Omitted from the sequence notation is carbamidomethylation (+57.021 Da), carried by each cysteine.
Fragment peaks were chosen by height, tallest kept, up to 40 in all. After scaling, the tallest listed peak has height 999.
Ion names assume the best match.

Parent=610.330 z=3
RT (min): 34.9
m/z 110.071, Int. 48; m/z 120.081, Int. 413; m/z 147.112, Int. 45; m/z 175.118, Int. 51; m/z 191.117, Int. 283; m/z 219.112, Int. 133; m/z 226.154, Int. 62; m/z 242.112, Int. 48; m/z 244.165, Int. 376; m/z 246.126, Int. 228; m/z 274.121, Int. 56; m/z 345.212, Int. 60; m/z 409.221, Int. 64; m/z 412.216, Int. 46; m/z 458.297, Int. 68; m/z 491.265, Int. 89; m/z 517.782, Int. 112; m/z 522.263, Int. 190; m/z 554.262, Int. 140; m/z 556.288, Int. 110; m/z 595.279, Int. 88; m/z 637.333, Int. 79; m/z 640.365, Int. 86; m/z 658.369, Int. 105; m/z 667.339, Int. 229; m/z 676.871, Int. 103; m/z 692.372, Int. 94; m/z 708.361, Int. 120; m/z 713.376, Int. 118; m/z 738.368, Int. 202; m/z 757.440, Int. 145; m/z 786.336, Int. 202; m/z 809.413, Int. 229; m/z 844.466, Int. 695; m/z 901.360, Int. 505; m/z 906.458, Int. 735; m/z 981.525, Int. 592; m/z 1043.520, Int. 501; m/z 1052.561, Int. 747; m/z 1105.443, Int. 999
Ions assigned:
147.112: y1 +K
244.165: y2 +P
345.212: y3 +T
458.297: y4 +L
658.369: y6 +AE
757.440: y7 +V
844.466: y8 +S
981.525: y9 +H
491.265: y9 2+
1052.561: y10 +A
219.112: b2 +FA
226.154: y2-H2O
640.365: y6-H2O
517.782: y10-H2O 2+
191.117: a2
110.071: H immonium
120.081: F immonium
Plausible peptides:
* FATGTVSIAHSVAELTPK	high
Modifications: none
Elemental formula: C82H133N21O26
Theoretical neutral mass: 1827.9731 Da

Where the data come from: Sample organism: Polytomella sp. SAG 198.80. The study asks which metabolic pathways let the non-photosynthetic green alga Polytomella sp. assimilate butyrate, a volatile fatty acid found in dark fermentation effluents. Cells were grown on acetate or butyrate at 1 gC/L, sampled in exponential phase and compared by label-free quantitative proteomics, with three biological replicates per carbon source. Experimental condition: strain: SAG 198.80; material: cells; medium: HBP medium with butyrate (1 gC/L); time: exponential growth phase. The digesting enzyme was trypsin. Analysis was carried out on Q Exactive HF.